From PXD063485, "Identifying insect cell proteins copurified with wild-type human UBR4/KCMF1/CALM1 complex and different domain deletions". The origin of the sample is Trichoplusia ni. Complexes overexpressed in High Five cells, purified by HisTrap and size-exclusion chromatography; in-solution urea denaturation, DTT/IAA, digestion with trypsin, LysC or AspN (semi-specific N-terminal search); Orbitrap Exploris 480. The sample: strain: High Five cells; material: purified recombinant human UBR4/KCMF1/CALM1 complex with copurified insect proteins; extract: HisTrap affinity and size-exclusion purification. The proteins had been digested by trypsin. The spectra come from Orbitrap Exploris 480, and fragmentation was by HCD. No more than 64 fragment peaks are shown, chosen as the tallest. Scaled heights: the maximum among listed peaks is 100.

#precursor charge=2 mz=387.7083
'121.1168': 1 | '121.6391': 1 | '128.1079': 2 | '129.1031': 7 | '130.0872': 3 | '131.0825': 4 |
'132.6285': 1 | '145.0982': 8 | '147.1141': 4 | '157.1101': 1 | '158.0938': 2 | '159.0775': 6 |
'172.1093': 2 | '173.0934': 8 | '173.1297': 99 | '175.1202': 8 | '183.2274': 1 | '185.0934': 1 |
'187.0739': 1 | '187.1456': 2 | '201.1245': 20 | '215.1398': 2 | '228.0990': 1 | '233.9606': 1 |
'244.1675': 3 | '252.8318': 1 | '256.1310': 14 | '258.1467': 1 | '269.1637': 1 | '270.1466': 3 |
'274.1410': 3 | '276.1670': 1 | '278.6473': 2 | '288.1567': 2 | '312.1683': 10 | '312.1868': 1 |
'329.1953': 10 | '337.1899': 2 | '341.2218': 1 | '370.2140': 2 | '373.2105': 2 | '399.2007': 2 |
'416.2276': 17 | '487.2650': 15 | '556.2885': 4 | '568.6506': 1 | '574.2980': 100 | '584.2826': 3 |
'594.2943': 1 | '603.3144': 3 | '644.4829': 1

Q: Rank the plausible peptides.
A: {"SLSASPGR": "secure, 99%"}

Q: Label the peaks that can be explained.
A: y1 +R at 175.12, y3 +PG at 329.20, y4 +S at 416.23, y5 +A at 487.27, y6 +S at 574.30, b2 +SL at 201.12, b3 +S at 288.16, y1-H2O at 157.11, y1-NH3 at 158.09, y3-NH3 at 312.17, y4-NH3 at 399.20, y6-H2O at 556.29, y6-H2O++ at 278.65, b3-H2O at 270.15, a2 at 173.13, int SA-CO at 131.08, int SA at 159.08, int SP at 185.09, int ASP at 256.13

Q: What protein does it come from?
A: Uncharacterized abhydrolase domain-containing protein DDB_G0269086-like (LOC113499605, A0A7E5W617), residues 371 to 378.

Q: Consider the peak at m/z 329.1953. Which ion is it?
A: The identity of the m/z 329.1953 peak is y3: the last 3 residues (PGR), charge 1+.

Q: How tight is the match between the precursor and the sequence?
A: The computed m/z is 387.7089; the error is therefore -1.4 ppm.